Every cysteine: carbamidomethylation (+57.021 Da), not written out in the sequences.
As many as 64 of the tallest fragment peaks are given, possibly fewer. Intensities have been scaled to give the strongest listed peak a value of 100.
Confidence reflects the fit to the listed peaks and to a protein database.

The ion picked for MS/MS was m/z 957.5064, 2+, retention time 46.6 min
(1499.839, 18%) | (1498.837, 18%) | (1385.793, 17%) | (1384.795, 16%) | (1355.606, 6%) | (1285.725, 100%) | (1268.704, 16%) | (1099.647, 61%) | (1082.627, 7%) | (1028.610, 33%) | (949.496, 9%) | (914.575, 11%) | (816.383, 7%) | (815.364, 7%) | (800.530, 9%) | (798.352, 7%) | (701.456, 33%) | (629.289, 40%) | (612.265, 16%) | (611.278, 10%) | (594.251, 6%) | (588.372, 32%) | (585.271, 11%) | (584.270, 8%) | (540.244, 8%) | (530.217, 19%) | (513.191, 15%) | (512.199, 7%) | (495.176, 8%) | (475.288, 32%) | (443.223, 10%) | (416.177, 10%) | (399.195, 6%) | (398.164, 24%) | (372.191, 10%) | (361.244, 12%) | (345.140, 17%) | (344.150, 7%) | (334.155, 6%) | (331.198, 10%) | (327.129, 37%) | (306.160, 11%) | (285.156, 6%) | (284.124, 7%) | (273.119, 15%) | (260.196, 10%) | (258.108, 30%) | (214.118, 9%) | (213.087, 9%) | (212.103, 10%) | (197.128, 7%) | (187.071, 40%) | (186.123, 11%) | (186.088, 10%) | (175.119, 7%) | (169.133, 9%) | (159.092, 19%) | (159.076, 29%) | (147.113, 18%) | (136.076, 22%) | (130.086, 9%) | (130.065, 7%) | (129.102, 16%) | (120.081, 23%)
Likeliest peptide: DAASANVWANNVLLNTLK - high
Calculated monoisotopic mass: 1913.0007 Da; Precursor error: -1.3 ppm; Intensity explained: 78%; Bond coverage: 16 of 17; Precursor neutral mass: 1912.998 Da; Order not fixed by the main ion series: D1-A2
Fragment matches:
y1-H2O 129.102
y1-NH3 130.086
y1 147.113
a2 159.076
imm. W 159.092
int AN 186.088
int NV-CO 186.123
b2 187.071
int NV 214.118
b3 258.108
y2 260.196
int SAN 273.119
int ANV 285.156
b4-H2O 327.129
b4 345.140
y3 361.244
b5-H2O 398.164
b5 416.177
y4 475.288
b6-NH3 513.191
b6 530.217
y5 588.372
b7-H2O 611.278
b7-NH3 612.265
b7 629.289
y6 701.456
y7 800.530
b8 815.364
y8 914.575
y9 1028.610
y10-NH3 1082.627
y10 1099.647
y11-NH3 1268.704
y11 1285.725
y12 1384.795
y12 iso1 1385.793
y13 1498.837
y13 iso1 1499.839

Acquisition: Proteins were subjected to digestion with trypsin. Fragmentation was carried out by HCD, with Q Exactive HF as the instrument.